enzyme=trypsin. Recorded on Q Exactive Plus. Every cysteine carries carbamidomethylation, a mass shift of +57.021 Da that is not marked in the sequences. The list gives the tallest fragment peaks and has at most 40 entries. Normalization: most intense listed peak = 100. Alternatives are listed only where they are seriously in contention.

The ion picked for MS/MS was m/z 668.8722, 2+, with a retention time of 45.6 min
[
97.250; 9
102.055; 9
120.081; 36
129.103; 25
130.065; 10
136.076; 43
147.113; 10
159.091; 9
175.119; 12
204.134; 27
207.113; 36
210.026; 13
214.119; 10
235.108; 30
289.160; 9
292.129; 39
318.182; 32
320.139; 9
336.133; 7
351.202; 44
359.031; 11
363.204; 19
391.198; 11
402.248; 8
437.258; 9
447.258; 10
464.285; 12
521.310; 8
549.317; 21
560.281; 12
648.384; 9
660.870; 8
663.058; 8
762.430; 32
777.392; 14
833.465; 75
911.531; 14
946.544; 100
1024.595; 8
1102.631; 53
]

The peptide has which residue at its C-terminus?
That is arginine (R).

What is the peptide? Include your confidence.
AYGVLANVFINR
Posterior probability: 0.99

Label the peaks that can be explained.
175.119: y1, 289.160: y2, 402.248: y3, 549.317: y4, 648.384: y5, 762.430: y6, 833.465: y7, 946.544: y8, 1102.631: y10, 235.108: b2, 292.129: b3, 391.198: b4, 207.113: a2, 363.204: a4, 214.119: internal NV, 120.081: Imm-F, 136.076: Imm-Y

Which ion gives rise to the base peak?
The annotation at m/z 946.544 is y8, which stands for the last 8 residues (LANVFINR), charge 1+.

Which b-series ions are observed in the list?
b2, b3 and b4.

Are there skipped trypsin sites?
No.

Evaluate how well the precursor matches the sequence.
Compared with the calculated m/z (668.8722), the error amounts to -0.1 ppm.